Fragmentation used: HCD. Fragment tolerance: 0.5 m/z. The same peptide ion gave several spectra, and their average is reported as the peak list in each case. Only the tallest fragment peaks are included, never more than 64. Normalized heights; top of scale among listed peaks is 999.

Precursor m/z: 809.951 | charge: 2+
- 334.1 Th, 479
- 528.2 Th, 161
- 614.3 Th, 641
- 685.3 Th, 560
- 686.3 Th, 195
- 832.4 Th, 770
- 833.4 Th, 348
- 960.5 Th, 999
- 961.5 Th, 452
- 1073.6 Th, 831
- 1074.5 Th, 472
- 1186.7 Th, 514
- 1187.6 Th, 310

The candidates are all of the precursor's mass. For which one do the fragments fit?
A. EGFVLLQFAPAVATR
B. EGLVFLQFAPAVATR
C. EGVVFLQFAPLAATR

A
For the b and y ions, the match counts are 7 for A, 5 for B and 0 for C.

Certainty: very strong, 99%
Fragment ions: 614.3 is y6, 685.3 is y7, 832.4 is y8, 960.5 is y9, 1073.6 is y10, 1186.7 is y11, 334.1 is b3, 528.2 is b5-H2O, 686.3 is y7 13C, 833.4 is y8 13C, 961.5 is y9 13C, 1074.5 is y10 13C, 1187.6 is y11 13C